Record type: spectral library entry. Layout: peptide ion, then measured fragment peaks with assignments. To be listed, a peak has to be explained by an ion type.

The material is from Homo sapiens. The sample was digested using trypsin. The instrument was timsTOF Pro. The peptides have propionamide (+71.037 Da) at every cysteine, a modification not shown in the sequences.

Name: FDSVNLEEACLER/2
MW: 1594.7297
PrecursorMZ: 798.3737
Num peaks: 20
263.104 229 b_2
332.124 158 b_3-H2O
350.137 191 b_3
417.181 74 int CLE
421.211 90 a_4
431.195 164 b_4-H2O
449.204 85 b_4
546.222 301 b_5-NH3
563.246 199 b_5
591.292 198 y_4
648.339 92 a_6
658.322 114 b_6-H2O
662.329 336 y_5
676.326 128 b_6
791.371 639 y_6
902.401 104 y_7-H2O
920.415 999 y_7
1015.484 140 y_8-H2O
1033.504 640 y_8
1147.539 622 y_9
Conf.: confident, 99%

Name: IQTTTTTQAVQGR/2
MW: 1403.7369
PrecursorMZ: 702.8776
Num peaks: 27
232.141 70 y_2
242.151 100 b_2
325.184 41 b_3-H2O
343.195 144 b_3
360.200 183 y_3
426.236 146 b_4-H2O
444.245 36 b_4
459.266 238 y_4
527.282 110 b_5-H2O
530.303 290 y_5
545.291 56 b_5
573.301 67 y_11-H2O(2+)
582.307 47 y_11(2+)
628.328 76 b_6-H2O
637.332 150 y_12-H2O(2+)
646.333 156 b_6
658.360 294 y_6
693.871 270 parent-H2O(2+)
759.412 523 y_7
857.432 55 b_8-H2O
860.456 580 y_8
961.503 470 y_9
1045.543 34 b_10
1062.552 600 y_10
1145.589 39 y_11-H2O
1163.596 999 y_11
1274.636 72 y_12-NH3
Conf.: confident, 99%